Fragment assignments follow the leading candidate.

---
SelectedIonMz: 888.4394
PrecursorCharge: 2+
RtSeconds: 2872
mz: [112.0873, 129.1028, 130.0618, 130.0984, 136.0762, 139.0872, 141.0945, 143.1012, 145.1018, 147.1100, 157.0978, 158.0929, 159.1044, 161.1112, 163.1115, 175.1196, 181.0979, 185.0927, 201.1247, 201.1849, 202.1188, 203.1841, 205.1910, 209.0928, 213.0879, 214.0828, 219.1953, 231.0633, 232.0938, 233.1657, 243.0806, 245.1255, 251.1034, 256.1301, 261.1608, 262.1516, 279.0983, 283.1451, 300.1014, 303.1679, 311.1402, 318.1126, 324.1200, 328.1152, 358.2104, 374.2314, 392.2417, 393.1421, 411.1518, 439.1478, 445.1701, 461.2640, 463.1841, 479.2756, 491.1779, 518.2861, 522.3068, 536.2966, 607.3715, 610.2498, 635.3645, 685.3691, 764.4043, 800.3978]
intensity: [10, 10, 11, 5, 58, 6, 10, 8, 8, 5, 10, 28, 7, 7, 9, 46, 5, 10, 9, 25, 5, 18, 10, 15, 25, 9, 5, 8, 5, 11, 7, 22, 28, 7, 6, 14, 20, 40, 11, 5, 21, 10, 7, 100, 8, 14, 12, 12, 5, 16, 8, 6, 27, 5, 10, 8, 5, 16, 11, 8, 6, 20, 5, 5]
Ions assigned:
175.1196: y1
262.1516: y2
522.3068: y4
685.3691: y5
800.3978: y6
392.2417: b1
479.2756: b2
536.2966: b3
635.3645: b4
764.4043: b5
158.0929: y1-NH3
245.1255: y2-NH3
358.2104: y3-NH3
461.2640: b2-H2O
518.2861: b3-H2O
607.3715: a4
328.1152: int. PDD
491.1779: int. PDDY
112.0873: Imm-R-NH3
136.0762: Imm-Y
Candidate: [iTRAQ8plex]-SSGVEPDDYFLSR (99%)
Mods: an iTRAQ 8-plex tag on the N-terminus; Monoisotopic mass: 1774.8680 Da; Mass error: -2.1 ppm; Bond coverage: 10 of 12; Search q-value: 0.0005

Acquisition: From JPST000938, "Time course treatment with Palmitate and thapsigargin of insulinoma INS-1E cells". The sample analysed here came from Rattus rattus. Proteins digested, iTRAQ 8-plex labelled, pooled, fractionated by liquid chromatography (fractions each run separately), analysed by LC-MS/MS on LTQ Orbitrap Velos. Recorded for this sample: material: INS-1E insulinoma cells; strain: INS-1E. The protease here was trypsin. Instrument used: LTQ Orbitrap Velos. Fragmentation used: HCD.